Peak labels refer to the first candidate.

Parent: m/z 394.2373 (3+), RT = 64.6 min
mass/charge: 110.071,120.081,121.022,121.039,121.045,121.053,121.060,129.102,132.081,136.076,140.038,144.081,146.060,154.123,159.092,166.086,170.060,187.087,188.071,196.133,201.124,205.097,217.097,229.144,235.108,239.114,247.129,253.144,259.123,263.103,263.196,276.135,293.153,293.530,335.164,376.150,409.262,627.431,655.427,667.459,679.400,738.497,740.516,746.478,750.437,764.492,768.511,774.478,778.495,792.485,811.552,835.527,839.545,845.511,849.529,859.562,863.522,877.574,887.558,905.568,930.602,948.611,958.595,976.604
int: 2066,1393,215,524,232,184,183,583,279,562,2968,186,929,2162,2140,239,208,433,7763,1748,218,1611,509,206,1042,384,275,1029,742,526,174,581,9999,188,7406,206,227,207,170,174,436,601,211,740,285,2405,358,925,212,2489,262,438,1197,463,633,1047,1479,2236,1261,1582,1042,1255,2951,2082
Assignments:
y_1 +W	205.097
y_2 +A	276.135
b_2 +HT	239.114
b_6	679.400
b_7 +I	792.485
b_8 +I	905.568
b_9 +A	976.604
y_1-18	187.087
b_7-18	774.478
b_8-18	887.558
b_9-18	958.595
a_7	764.492
a_8	877.574
a_9	948.611
imm H	110.071
imm W	159.092
Putative IDs:
#1 HTKRVGIIAW (very high, 99%)
Explained intensity: 32%
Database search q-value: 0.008
Taxon: Homo sapiens

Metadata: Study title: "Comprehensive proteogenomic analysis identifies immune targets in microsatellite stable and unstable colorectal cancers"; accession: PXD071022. Origin (species): Homo sapiens. Experimental condition: material: primary tumor tissue (colon); clinical group: colorectal adenocarcinoma; extract: HLA class I peptides (W6/32 immunoprecipitation). No digest: the peptides were measured without adding a protease. The mass spectrometer was Orbitrap Ascend.